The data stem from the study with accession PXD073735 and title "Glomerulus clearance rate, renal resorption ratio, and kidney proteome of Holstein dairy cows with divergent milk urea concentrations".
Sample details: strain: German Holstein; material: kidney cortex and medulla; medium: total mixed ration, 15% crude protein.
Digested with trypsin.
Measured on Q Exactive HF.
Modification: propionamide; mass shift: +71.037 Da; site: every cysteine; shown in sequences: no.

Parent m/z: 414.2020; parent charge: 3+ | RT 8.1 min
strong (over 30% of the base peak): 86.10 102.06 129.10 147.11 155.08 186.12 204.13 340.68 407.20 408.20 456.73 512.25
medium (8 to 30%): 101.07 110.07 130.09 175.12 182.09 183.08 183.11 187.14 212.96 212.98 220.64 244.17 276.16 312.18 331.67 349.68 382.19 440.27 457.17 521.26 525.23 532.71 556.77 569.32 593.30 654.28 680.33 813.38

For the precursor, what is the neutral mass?
Using (m/z − 1.00728) × 3, the mass is 1239.584 Da.

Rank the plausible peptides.
QAEVDEEHRK, probability 99%

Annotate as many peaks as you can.
147.11: y1
440.27: y3
220.64: y3++
569.32: y4
349.68: y5++
813.38: y6
407.20: y6++
456.73: y7++
521.26: y8++
556.77: y9++
129.10: y1-H2O
130.09: y1-NH3
276.16: y4-H2O++
340.68: y5-H2O++
512.25: y8-H2O++
182.09: b2-H2O
183.08: b2-NH3
525.23: b5-H2O
654.28: b6-H2O
101.07: a1
408.20: prec-H2O+++
102.06: imm E
110.07: imm H